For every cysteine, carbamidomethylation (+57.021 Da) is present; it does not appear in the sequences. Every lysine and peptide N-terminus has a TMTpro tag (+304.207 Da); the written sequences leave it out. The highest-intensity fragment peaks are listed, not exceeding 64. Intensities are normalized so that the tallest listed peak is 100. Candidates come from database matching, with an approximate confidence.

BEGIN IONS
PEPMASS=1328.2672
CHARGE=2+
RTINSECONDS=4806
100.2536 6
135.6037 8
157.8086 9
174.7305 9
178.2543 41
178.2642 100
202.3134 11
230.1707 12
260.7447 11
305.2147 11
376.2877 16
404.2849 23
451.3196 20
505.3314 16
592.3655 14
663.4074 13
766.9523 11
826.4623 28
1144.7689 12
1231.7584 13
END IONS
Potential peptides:
- VTSAYLQDIENAYKK, 99%
Modified residues: only the fixed ones; Elemental formula: C102[13C]21H198N22[15N]6O35; Monoisotopic mass: 2654.5101 Da; Matched intensity: 40%; Backbone bonds with an ion: 7 of 14; Organism: Mus musculus; Precursor neutral mass: 2654.520 Da
Matched peaks: 305.2147 [whole tag]; 376.2877 [a1]; 404.2849 [b1]; 451.3196 [y1]; 505.3314 [b2]; 592.3655 [b3]; 663.4074 [b4]; 826.4623 [b5]; 1231.7584 [y5]

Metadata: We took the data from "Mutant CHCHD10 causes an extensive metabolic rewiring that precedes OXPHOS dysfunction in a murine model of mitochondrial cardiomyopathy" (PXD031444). Origin (species): Mus musculus. The protease used was trypsin. These are HCD spectra acquired on Orbitrap Fusion Lumos.